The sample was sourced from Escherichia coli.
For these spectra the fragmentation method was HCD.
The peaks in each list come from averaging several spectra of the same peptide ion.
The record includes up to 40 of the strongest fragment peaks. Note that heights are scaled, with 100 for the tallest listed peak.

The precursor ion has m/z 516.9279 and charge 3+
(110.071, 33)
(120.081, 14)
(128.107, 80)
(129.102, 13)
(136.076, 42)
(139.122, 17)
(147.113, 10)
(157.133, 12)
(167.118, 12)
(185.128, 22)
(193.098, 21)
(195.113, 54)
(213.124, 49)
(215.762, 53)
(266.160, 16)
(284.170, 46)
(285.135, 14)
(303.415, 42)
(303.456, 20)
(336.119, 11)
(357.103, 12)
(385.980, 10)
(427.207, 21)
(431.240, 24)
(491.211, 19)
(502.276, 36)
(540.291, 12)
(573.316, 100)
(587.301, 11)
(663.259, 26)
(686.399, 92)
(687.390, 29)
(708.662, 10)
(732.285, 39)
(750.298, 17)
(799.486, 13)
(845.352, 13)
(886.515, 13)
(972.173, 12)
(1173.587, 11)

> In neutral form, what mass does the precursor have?
1547.762 Da, which is the difference m/z − 1.00728 multiplied by 3.

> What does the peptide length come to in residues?
Number of residues: 14.

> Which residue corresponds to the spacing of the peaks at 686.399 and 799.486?
That is a gap of 113.087, so it matches leucine or isoleucine (L/I) (residue mass 113.084).

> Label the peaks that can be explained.
- 573.316: y5
- 686.399: y6
- 128.107: a1
- 195.113: b2-H2O
- 213.124: b2
- 284.170: y2
- 136.076: Imm-Y
- 732.285: b7-H2O
- 502.276: y4
- 110.071: Imm-H
- 663.259: b6
- 431.240: y3
- 185.128: a2
- 427.207: int AAFH
- 491.211: b4
- 750.298: b7
- 266.160: y2-H2O
- 285.135: int FH
- 120.081: Imm-F
- 799.486: y7
- 129.102: y1-H2O
- 886.515: y8
- 845.352: b8-H2O
- 1173.587: y11
- 587.301: y11²⁺
- 336.119: int GYD
- 147.113: y1

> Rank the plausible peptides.
#1 (+42.01)-LGYDGDSLLAAFHK | 99%

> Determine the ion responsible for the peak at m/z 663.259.
Peak m/z 663.259 -> b6: the first 6 residues (LGYDGD), charge 1+.

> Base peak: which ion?
m/z 573.316 is assigned as y5, that is, the last 5 residues (AAFHK), charge 1+.

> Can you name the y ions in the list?
y1, y2, y3, y4, y5, y6, y7, y8 and y11.

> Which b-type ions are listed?
b2, b4, b6 and b7.